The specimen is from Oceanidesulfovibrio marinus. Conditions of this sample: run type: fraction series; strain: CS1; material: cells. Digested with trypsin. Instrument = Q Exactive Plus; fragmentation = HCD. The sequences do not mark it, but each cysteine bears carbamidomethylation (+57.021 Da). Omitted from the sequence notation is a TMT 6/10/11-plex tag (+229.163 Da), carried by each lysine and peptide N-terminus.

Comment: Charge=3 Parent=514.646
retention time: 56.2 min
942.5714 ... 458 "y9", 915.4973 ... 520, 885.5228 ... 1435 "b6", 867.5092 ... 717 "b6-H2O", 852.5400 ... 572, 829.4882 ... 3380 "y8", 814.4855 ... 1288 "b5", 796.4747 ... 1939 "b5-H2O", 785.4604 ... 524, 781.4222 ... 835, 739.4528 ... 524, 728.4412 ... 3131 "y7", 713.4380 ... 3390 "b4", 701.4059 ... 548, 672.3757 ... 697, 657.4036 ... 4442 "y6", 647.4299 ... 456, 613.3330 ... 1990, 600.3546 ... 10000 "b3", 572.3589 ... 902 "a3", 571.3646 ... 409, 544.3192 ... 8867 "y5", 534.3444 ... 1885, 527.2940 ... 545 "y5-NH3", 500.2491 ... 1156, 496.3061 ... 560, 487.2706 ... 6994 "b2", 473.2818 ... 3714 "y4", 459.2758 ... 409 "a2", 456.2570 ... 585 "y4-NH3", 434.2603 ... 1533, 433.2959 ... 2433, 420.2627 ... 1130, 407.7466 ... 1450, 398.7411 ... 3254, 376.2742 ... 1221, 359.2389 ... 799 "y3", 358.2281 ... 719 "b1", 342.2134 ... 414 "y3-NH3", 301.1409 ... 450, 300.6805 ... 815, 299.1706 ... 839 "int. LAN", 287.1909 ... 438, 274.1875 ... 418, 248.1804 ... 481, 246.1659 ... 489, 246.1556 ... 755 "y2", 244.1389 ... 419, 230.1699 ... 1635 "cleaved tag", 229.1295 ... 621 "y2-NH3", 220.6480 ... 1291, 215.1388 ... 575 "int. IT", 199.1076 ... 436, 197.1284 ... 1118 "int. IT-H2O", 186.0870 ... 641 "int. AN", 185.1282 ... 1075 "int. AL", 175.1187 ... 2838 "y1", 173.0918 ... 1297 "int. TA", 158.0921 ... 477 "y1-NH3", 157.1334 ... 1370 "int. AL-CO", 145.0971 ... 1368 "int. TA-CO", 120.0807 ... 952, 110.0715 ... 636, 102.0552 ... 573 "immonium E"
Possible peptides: {"QELITALANLAR": "confident"}
Elemental formula: C65[13C]4H121N18[15N]O20
Intensity explained: 71%
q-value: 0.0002
Stretches of unproven order: none